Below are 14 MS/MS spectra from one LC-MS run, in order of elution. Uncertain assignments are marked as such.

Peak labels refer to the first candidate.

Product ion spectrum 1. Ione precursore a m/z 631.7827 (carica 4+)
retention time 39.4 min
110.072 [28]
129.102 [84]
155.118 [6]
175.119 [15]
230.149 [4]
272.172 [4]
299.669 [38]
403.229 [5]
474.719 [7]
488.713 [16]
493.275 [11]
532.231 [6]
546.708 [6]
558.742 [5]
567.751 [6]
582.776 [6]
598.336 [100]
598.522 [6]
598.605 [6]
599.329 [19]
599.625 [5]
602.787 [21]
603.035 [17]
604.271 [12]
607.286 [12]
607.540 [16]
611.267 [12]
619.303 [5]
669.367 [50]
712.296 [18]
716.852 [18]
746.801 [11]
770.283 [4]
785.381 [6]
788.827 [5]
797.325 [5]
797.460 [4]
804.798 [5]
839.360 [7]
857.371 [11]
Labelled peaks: 175.119 (y(1)), 272.172 (y(2)), 598.336 (y(5)), 299.669 (y(5)++), 669.367 (y(6)), 797.460 (y(7)), 493.275 (y(9)++), 716.852 (y(14)++), 785.381 (y(15)++), 546.708 (b(10)++), 770.283 (b(15)++), 857.371 (b(9)-H3PO4), 804.798 (b(16)-H2O++), 607.286 (prec-H3PO4++++), 230.149 (internal-TK), 110.072 (imm. H), 607.540 (prec-H3PO4++++ 13C)
First choice: RGSSSSS(+79.97)PEHSASSDSTKAPQTPR, 0.50; else RGS(+79.97)SSSSPEHSASSDSTKAPQTPR, 0.10; else RGSSS(+79.97)SSPEHSASSDSTKAPQTPR, 0.10; else RGSS(+79.97)SSSPEHSASSDSTKAPQTPR, 0.10
These differ only in where the modification sits.

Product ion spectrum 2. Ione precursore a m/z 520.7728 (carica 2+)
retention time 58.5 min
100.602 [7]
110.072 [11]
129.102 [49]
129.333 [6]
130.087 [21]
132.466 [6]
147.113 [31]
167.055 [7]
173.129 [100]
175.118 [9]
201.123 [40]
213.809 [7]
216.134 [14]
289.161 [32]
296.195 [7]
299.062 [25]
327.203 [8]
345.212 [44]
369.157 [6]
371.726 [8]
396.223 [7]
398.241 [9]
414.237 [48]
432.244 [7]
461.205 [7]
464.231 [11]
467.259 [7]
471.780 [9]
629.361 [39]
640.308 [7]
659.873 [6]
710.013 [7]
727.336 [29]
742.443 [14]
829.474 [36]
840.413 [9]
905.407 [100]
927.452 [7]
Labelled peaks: 147.113 (y(1)), 345.212 (y(3)), 640.308 (y(5)), 727.336 (y(6)), 840.413 (y(7)), 927.452 (y(8)), 464.231 (y(8)++), 201.123 (b(2)), 129.102 (y(1)-H2O), 130.087 (y(1)-NH3), 327.203 (y(3)-H2O), 414.237 (y(4)-H3PO4), 629.361 (y(6)-H3PO4), 742.443 (y(7)-H3PO4), 371.726 (y(7)-H3PO4++), 829.474 (y(8)-H3PO4), 296.195 (b(3)-H2O), 173.129 (a(2)), 471.780 (prec-H3PO4++), 216.134 (internal-SK)
First choice: ISLSKS(+79.97)PTK, 0.95; else ISLS(+79.97)KSPTK, 0.05
These differ only in where the modification sits.
Modifications: phosphorylation on S6
Molecular formula: C42H78N11O17P
Protein: DBIRD complex subunit ZNF326 (ZNF326, Q5BKZ1)
Residues: 265-273
Order taken from the database: K5-S6, P7-T8

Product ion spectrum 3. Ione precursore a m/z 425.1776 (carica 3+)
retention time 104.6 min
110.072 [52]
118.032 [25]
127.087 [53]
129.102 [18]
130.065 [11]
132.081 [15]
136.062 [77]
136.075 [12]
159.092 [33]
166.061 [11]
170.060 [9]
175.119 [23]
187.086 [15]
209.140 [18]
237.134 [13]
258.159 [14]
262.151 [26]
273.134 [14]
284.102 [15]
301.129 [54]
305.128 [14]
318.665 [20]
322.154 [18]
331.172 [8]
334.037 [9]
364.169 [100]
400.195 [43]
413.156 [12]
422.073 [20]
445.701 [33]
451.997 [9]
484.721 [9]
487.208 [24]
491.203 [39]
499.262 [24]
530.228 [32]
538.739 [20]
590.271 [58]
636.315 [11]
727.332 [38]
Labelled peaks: 175.119 (y(1)), 262.151 (y(2)), 413.156 (y(6)++), 331.172 (y(3)-H3PO4), 491.203 (y(4)-H3PO4), 590.271 (y(5)-H3PO4), 727.332 (y(6)-H3PO4), 364.169 (y(6)-H3PO4++), 445.701 (y(7)-H3PO4++), 538.739 (y(8)-H3PO4++), 258.159 (a(2)), 209.140 (internal-HV-CO), 237.134 (internal-HV), 273.134 (internal-YH-CO), 301.129 (internal-YH), 400.195 (internal-YHV), 487.208 (internal-WYH), 110.072 (imm. H), 136.075 (imm. Y), 159.092 (imm. W)
First choice: VWYHVC(+57.02)S(+79.97)SR, 0.95; else VWYHVC(+57.02)SS(+79.97)R, 0.05
These differ only in where the modification sits.
Modifications: carbamidomethylation on C6 and phosphorylation on S7
Molecular formula: C53H77N16O17PS
Protein: ATP-dependent RNA helicase DDX1 (DDX1, Q92499)
Residues: 626-634
Order taken from the database: V1-Y3, H4-S7

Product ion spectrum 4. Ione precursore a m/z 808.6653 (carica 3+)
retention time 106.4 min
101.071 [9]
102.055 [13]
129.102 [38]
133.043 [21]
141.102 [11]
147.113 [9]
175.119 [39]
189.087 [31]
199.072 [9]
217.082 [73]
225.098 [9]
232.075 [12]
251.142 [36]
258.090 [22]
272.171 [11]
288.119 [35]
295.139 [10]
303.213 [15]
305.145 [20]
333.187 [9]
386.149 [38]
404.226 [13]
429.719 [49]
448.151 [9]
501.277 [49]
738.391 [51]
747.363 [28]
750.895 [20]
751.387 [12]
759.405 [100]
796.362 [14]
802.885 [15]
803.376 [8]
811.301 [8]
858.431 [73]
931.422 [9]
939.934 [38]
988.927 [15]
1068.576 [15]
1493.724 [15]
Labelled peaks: 175.119 (y(1)), 303.213 (y(2)), 858.431 (y(7)), 429.719 (y(7)++), 1068.576 (y(9)), 796.362 (y(14)++), 988.927 (y(17)++), 217.082 (b(2)), 288.119 (b(3)), 448.151 (b(4)), 1493.724 (y(14)-H3PO4), 747.363 (y(14)-H3PO4++), 939.934 (y(17)-H3PO4++), 199.072 (b(2)-H2O), 189.087 (a(2)), 232.075 (internal-AC(+57.02)), 258.090 (internal-C(+57.02)P), 386.149 (internal-PC(+57.02)Q), 101.071 (imm. Q), 102.055 (imm. E), 133.043 (imm. C(cam))
First choice: SEAC(+57.02)PC(+57.02)QPDSGS(+79.97)PLPAEEEKR, 0.75; else SEAC(+57.02)PC(+57.02)QPDS(+79.97)GSPLPAEEEKR, 0.15
These differ only in where the modification sits.
Protein: Protein scribble homolog (SCRIB, Q14160)
Residues: 493-513

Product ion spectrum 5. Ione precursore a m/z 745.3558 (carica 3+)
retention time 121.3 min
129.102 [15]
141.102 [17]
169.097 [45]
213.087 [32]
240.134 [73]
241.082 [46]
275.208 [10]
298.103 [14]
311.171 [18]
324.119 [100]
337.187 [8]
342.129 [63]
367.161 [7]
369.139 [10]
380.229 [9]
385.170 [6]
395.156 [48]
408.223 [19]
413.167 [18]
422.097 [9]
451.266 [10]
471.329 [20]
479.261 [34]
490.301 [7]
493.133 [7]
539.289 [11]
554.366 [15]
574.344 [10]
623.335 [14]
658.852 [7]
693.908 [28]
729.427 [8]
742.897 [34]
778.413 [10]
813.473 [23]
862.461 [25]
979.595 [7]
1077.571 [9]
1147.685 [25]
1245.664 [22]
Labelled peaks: 275.208 (y(2)), 471.329 (y(4)), 1077.571 (y(9)), 539.289 (y(9)++), 1245.664 (y(11)), 623.335 (y(11)++), 658.852 (y(12)++), 742.897 (y(14)++), 778.413 (y(15)++), 862.461 (y(17)++), 129.102 (y(1)-H2O), 554.366 (y(5)-H3PO4), 979.595 (y(9)-H3PO4), 490.301 (y(9)-H3PO4++), 1147.685 (y(11)-H3PO4), 574.344 (y(11)-H3PO4++), 693.908 (y(14)-H3PO4++), 729.427 (y(15)-H3PO4++), 813.473 (y(17)-H3PO4++), 241.082 (b(2)-H3PO4), 342.129 (b(3)-H3PO4), 422.097 (b(3)-H2O), 413.167 (b(4)-H3PO4), 493.133 (b(4)-H2O), 141.102 (internal-AP-CO), 169.097 (internal-AP), 240.134 (internal-APA), 311.171 (internal-APAA), 337.187 (internal-PAAP), 408.223 (internal-PAAPA), 479.261 (internal-PAAPAA)
First choice: (+42.01)-S(+79.97)ETAPAAPAAPAPAEKT(+79.97)PVKK, 0.95
Modifications: acetylation on the N-terminus, phosphorylation on S1 and phosphorylation on T17
Molecular formula: C92H154N24O36P2
Protein: Histone H1.4 (H1-4, P10412)
Residues: 2-22
Order taken from the database: S1-A4, P5-A6, P8-A9, P11-A12, P13-T17, P18-V19

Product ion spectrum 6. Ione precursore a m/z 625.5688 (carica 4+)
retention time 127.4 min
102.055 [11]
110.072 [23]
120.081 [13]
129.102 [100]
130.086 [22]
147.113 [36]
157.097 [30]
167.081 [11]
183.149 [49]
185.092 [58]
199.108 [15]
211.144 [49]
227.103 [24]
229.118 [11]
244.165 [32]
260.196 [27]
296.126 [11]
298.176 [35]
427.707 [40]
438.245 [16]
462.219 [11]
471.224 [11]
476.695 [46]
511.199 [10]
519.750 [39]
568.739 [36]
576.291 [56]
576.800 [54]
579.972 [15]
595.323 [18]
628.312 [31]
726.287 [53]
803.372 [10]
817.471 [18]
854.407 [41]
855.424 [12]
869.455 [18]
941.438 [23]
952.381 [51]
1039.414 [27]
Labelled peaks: 147.113 (y(1)), 260.196 (y(2)), 817.471 (y(7)), 595.323 (b(5)), 199.108 (b(5)+++), 129.102 (y(1)-H2O), 130.086 (y(1)-NH3), 102.055 (imm. E), 110.072 (imm. H)
First choice: KIDTHPS(+79.97)PSHSSTVKDSLIELK, 0.35; else KIDTHPSPS(+79.97)HSSTVKDSLIELK, 0.05; else KIDTHPSPSHS(+79.97)STVKDSLIELK, 0.05; else KIDTHPSPSHSS(+79.97)TVKDSLIELK, 0.05
These differ only in where the modification sits.

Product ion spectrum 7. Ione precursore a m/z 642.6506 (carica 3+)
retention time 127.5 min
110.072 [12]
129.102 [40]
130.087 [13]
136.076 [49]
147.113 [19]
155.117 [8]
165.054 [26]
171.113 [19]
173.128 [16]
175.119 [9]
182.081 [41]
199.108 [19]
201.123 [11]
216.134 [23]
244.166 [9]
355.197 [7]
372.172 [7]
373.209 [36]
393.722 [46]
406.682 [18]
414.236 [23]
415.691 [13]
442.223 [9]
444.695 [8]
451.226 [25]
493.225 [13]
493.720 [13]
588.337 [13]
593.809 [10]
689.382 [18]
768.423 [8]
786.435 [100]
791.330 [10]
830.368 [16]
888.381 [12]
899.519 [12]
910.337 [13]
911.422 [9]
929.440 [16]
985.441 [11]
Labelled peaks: 147.113 (y(1)), 373.209 (y(3)), 588.337 (y(5)), 689.382 (y(6)), 786.435 (y(7)), 393.722 (y(7)++), 899.519 (y(8)), 199.108 (b(2)), 129.102 (y(1)-H2O), 130.087 (y(1)-NH3), 355.197 (y(3)-H2O), 768.423 (y(7)-H2O), 830.368 (b(8)-H3PO4), 910.337 (b(8)-H2O), 929.440 (b(9)-H3PO4), 171.113 (a(2)), 216.134 (internal-SK), 414.236 (internal-PTSK)
First choice: TPLS(+79.97)QSM(+15.99)SVLPTSKPEK, 0.40; else TPLSQS(+79.97)M(+15.99)SVLPTSKPEK, 0.40; else TPLSQSM(+15.99)S(+79.97)VLPTSKPEK, 0.10; else T(+79.97)PLSQSM(+15.99)SVLPTSKPEK, 0.05
These differ only in where the modification sits.
Protein: Rab11 family-interacting protein 1 (RAB11FIP1, Q6WKZ4)
Residues: 229-245

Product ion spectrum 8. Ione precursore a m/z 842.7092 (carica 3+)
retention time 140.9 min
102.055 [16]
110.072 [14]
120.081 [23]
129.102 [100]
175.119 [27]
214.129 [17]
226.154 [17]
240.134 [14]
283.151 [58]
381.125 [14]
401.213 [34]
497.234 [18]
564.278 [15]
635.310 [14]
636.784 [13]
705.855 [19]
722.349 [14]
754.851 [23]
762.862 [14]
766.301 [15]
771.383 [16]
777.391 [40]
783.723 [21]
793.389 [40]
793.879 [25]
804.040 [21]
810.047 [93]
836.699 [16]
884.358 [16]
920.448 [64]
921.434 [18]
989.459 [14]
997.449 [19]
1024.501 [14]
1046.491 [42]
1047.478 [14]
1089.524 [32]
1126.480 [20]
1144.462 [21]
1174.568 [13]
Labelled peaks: 175.119 (y(1)), 401.213 (y(3)), 564.278 (y(4)), 635.310 (y(5)), 722.349 (y(6)), 920.448 (y(8)), 1144.462 (y(10)), 636.784 (y(11)++), 214.129 (b(2)), 381.125 (b(3)), 884.358 (b(8)), 997.449 (b(9)), 1126.480 (b(10)), 989.459 (y(9)-H3PO4), 1046.491 (y(10)-H3PO4), 1174.568 (y(11)-H3PO4), 1024.501 (y(19)-H3PO4++), 283.151 (b(3)-H3PO4), 754.851 (b(14)-H3PO4++), 810.047 (prec-H3PO4+++), 836.699 (prec-H2O+++), 102.055 (imm. E), 120.081 (imm. F)
First choice: RGS(+79.97)PTTGFIEQKGS(+79.97)PTSAYPER, 0.98
Modifications: phosphorylation on S3 and phosphorylation on S14
Molecular formula: C102H162N30O41P2
Protein: Protein FAM83H (FAM83H, Q6ZRV2)
Residues: 890-911
Order taken from the database: R1-G2, P4-F8, G13-S14, P15-T16, P20-E21

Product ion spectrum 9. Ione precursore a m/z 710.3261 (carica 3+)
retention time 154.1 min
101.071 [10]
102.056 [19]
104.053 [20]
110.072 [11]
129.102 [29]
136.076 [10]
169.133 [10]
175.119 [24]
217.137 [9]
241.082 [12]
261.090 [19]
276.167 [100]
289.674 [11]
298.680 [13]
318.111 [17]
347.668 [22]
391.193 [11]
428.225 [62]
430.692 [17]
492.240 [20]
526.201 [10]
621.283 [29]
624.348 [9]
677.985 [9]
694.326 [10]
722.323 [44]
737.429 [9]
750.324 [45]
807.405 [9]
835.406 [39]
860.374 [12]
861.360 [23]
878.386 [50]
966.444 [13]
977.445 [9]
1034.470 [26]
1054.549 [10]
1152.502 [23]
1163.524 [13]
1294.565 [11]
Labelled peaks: 175.119 (y(1)), 276.167 (y(2)), 391.193 (y(3)), 492.240 (y(4)), 621.283 (y(5)), 750.324 (y(6)), 878.386 (y(7)), 977.445 (y(8)), 1034.470 (y(9)), 1163.524 (y(10)), 1294.565 (y(11)), 526.201 (b(4)), 722.323 (b(6)), 835.406 (b(7)), 966.444 (b(8)), 1152.502 (b(10)), 860.374 (y(7)-H2O), 861.360 (y(7)-NH3), 430.692 (y(7)-H2O++), 428.225 (b(4)-H3PO4), 624.348 (b(6)-H3PO4), 737.429 (b(7)-H3PO4), 694.326 (a(6)), 261.090 (internal-ME), 318.111 (internal-MEG), 101.071 (imm. Q), 102.056 (imm. E), 104.053 (imm. M)
First choice: RTST(+79.97)PVIMEGVQEETDTR, 0.45; else RTS(+79.97)TPVIMEGVQEETDTR, 0.35; else RT(+79.97)STPVIMEGVQEETDTR, 0.15
These differ only in where the modification sits.
Protein: Biorientation of chromosomes in cell division protein 1-like 1 (BOD1L1, Q8NFC6)
Residues: 657-674

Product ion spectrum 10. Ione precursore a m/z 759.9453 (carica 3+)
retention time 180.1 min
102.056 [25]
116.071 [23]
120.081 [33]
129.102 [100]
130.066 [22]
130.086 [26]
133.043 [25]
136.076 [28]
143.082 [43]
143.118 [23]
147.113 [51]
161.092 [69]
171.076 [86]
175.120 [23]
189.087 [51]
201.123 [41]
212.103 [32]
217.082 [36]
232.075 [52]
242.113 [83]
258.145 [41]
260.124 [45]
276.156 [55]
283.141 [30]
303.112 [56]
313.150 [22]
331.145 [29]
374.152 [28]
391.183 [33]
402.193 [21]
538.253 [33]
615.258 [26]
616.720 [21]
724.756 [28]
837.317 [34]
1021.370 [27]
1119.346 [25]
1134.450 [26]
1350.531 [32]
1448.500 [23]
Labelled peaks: 147.113 (y(1)), 276.156 (y(2)), 391.183 (y(3)), 538.253 (y(4)), 189.087 (b(2)), 260.124 (b(3)), 129.102 (y(1)-H2O), 130.086 (y(1)-NH3), 258.145 (y(2)-H2O), 374.152 (y(3)-NH3), 1119.346 (y(9)-H3PO4), 616.720 (y(10)-H3PO4++), 1448.500 (y(12)-H3PO4), 724.756 (y(12)-H3PO4++), 171.076 (b(2)-H2O), 242.113 (b(3)-H2O), 313.150 (b(4)-H2O), 615.258 (b(7)-H2O), 161.092 (a(2)), 143.082 (internal-AA), 201.123 (internal-VT), 217.082 (internal-TD), 232.075 (internal-AC(+57.02)), 303.112 (internal-AAC(+57.02)), 331.145 (internal-C(+57.02)AV), 102.056 (imm. E), 120.081 (imm. F), 133.043 (imm. C(cam))
First choice: TSAAAC(+57.02)AVTDLS(+79.97)DDS(+79.97)DFDEK, 0.98
Modifications: carbamidomethylation on C6, phosphorylation on S12 and phosphorylation on S15
Molecular formula: C85H134N22O45P2S
Protein: Something about silencing protein 10 (UTP3, Q9NQZ2)
Residues: 354-373
Order taken from the database: T1-S2, A4-D16

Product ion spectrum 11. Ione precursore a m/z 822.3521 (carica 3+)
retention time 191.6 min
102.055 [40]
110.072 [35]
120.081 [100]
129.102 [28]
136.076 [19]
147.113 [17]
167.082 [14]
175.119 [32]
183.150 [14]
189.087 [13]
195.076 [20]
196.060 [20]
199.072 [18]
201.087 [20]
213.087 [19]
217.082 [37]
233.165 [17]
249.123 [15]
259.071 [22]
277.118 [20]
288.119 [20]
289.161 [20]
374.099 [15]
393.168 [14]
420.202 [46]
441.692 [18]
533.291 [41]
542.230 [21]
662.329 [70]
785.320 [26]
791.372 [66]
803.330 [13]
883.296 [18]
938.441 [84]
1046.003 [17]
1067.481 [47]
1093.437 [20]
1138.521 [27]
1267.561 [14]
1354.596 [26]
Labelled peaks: 175.119 (y(1)), 289.161 (y(2)), 420.202 (y(3)), 533.291 (y(4)), 662.329 (y(5)), 791.372 (y(6)), 938.441 (y(7)), 1067.481 (y(8)), 1138.521 (y(9)), 1267.561 (y(10)), 1354.596 (y(11)), 1046.003 (y(18)-H3PO4++), 213.087 (b(2)-CH4SO), 374.099 (b(3)-H2O), 803.330 (b(7)-H3PO4), 883.296 (b(7)-H2O), 1093.437 (b(9)-H2O), 102.055 (a(1)), 189.087 (internal-DT-CO), 199.072 (internal-DT-H2O), 201.087 (internal-EA), 217.082 (internal-DT), 249.123 (internal-EF-CO), 277.118 (internal-EF), 288.119 (internal-DTA), 120.081 (imm. F)
First choice: EM(+15.99)DTART(+79.97)PLSEAEFEEIMNR, 0.75; else EM(+15.99)DT(+79.97)ARTPLSEAEFEEIMNR, 0.20
These differ only in where the modification sits.
Protein: Cleavage and polyadenylation specificity factor subunit 6 (CPSF6, Q16630)
Residues: 401-420

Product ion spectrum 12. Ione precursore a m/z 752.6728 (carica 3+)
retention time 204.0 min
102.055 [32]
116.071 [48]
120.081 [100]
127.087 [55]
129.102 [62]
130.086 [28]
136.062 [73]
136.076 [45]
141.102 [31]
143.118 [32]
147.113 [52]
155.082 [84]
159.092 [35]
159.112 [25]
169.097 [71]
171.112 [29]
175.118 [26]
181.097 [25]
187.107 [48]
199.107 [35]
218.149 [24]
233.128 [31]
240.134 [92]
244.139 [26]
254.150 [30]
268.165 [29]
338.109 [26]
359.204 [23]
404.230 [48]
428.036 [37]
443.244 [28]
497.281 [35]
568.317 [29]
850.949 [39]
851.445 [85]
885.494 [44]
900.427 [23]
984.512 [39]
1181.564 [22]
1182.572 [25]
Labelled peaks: 147.113 (y(1)), 218.149 (y(2)), 404.230 (y(3)), 885.494 (y(8)), 443.244 (y(8)++), 187.107 (b(2)), 129.102 (y(1)-H2O), 130.086 (y(1)-NH3), 169.097 (b(2)-H2O), 240.134 (b(3)-H2O), 159.112 (a(2)), 268.165 (internal-VAP), 120.081 (imm. F), 159.092 (imm. W)
First choice: SVAPAAPTSC(+57.02)DFS(+79.97)PGDLVWAK, 0.65; else S(+79.97)VAPAAPTSC(+57.02)DFSPGDLVWAK, 0.10; else SVAPAAPTS(+79.97)C(+57.02)DFSPGDLVWAK, 0.10; else SVAPAAPT(+79.97)SC(+57.02)DFSPGDLVWAK, 0.05
These differ only in where the modification sits.
Protein: DNA mismatch repair protein Msh6 (MSH6, P52701)
Residues: 79-99

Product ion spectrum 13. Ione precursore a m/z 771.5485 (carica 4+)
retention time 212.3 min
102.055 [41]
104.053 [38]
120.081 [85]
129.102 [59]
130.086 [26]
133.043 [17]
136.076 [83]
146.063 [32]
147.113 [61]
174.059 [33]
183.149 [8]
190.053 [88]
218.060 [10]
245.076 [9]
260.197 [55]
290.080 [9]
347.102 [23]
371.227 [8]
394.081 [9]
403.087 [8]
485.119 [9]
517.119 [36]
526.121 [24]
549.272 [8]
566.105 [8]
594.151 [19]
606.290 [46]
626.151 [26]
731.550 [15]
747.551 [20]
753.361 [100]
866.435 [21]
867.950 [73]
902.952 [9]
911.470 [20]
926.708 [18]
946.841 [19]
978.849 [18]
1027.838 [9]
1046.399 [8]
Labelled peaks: 147.113 (y(1)), 260.197 (y(2)), 549.272 (y(4)), 606.290 (y(5)), 753.361 (y(6)), 866.435 (y(7)), 867.950 (y(14)++), 1027.838 (b(16)++), 129.102 (y(1)-H2O), 130.086 (y(1)-NH3), 371.227 (y(3)-H2O), 978.849 (b(16)-H3PO4++), 218.060 (internal-GC(+57.02)), 245.076 (internal-ED), 290.080 (internal-C(+57.02)E), 347.102 (internal-GC(+57.02)E), 102.055 (imm. E), 104.053 (imm. M), 120.081 (imm. F), 133.043 (imm. C(cam)), 136.076 (imm. Y)
First choice: MEDS(+79.97)MDM(+15.99)DMS(+79.97)PLRPQNYLFGC(+57.02)ELK, 0.25; else MEDS(+79.97)M(+15.99)DMDMS(+79.97)PLRPQNYLFGC(+57.02)ELK, 0.25; else MEDS(+79.97)MDMDM(+15.99)S(+79.97)PLRPQNYLFGC(+57.02)ELK, 0.20; else M(+15.99)EDS(+79.97)MDMDMS(+79.97)PLRPQNYLFGC(+57.02)ELK, 0.20
These differ only in where the modification sits.
Protein: Nucleophosmin (NPM1, P06748)
Residues: 1-24

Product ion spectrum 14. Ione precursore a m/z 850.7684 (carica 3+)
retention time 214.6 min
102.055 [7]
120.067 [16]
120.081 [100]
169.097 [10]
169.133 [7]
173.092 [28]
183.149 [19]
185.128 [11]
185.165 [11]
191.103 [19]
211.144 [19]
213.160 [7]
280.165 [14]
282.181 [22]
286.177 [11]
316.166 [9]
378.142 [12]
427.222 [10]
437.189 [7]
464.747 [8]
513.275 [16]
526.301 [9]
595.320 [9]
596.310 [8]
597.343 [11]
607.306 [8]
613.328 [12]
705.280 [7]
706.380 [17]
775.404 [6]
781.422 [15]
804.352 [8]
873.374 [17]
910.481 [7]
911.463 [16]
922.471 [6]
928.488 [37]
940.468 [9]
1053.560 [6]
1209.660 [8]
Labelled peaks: 120.067 (y(1)), 191.103 (y(2)), 213.160 (b(2)), 526.301 (b(6)), 613.328 (b(7)), 781.422 (b(9)), 928.488 (b(10)), 1209.660 (b(13)), 102.055 (y(1)-H2O), 173.092 (y(2)-H2O), 286.177 (y(3)-H2O), 595.320 (b(7)-H2O), 596.310 (b(7)-NH3), 910.481 (b(10)-H2O), 911.463 (b(10)-NH3), 185.165 (a(2)), 169.097 (internal-PA), 183.149 (internal-PL-CO), 185.128 (internal-LA), 211.144 (internal-PL), 282.181 (internal-PLA), 316.166 (internal-PAF), 378.142 (internal-PVT(+79.97)), 427.222 (internal-PTEV), 597.343 (internal-PAFPLA), 705.280 (internal-PVT(+79.97)PTE), 120.081 (imm. F)
First choice: VLGANASPAFPLAPVT(+79.97)PTEVSFLAT, 0.70; else VLGANASPAFPLAPVTPTEVS(+79.97)FLAT, 0.10; else VLGANASPAFPLAPVTPT(+79.97)EVSFLAT, 0.10
These differ only in where the modification sits.
Protein: Coiled-coil domain-containing protein 69 (CCDC69, A6NI79)
Residues: 272-296

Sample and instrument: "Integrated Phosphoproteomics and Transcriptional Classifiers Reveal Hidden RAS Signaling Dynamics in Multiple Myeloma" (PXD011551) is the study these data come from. The sample comes from Homo sapiens. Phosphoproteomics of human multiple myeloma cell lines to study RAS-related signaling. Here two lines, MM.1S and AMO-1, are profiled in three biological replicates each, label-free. Cells lysed in guanidine HCl, trypsin digested, desalted on C18, phosphopeptides enriched by Fe3+-IMAC; nanoLC 3.5 h gradient on C18, Q Exactive Plus, data-dependent HCD, label-free. Sample details: health: multiple myeloma; strain: AMO-1; extract: phosphopeptide enrichment (Fe3+-IMAC). Digestion was done with trypsin. MS instrument: Q Exactive Plus | fragmentation: HCD.